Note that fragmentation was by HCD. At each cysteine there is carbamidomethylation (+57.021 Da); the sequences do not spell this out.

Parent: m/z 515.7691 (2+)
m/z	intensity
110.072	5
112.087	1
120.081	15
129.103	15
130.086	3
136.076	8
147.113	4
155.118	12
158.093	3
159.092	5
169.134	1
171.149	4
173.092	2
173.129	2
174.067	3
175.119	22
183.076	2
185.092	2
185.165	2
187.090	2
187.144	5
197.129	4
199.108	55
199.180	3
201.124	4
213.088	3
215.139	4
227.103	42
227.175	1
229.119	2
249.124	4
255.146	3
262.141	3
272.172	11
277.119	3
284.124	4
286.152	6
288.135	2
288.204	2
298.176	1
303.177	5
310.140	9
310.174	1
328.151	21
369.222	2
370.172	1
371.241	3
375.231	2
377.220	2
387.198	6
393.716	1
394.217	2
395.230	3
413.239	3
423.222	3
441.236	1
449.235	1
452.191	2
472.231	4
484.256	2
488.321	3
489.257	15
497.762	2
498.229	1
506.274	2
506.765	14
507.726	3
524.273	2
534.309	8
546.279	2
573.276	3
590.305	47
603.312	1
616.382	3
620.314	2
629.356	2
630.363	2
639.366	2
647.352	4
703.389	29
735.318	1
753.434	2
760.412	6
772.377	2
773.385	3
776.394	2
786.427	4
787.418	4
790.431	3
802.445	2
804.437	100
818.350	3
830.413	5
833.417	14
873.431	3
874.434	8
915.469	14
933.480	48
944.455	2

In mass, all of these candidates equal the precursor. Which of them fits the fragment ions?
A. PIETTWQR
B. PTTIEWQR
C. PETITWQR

C fits best. Matched b and y ions by option: 6 for A, 6 for B and 10 for C.

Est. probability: 99%
What each peak is:
175.12  y1
303.18  y2
489.26  y3
590.31  y4
703.39  y5
804.44  y6
933.48  y7
227.10  b2
328.15  b3
441.24  b4
158.09  y1-NH3
286.15  y2-NH3
472.23  y3-NH3
573.28  y4-NH3
786.43  y6-H2O
787.42  y6-NH3
393.72  y6-H2O²⁺
915.47  y7-H2O
310.14  b3-H2O
423.22  b4-H2O
524.27  b5-H2O
199.11  a2
413.24  a4
506.77  precursor-H2O²⁺
187.14  internal TI-CO
197.13  internal TI-H2O
215.14  internal TI
288.14  internal TW
112.09  immonium R-NH3
159.09  immonium W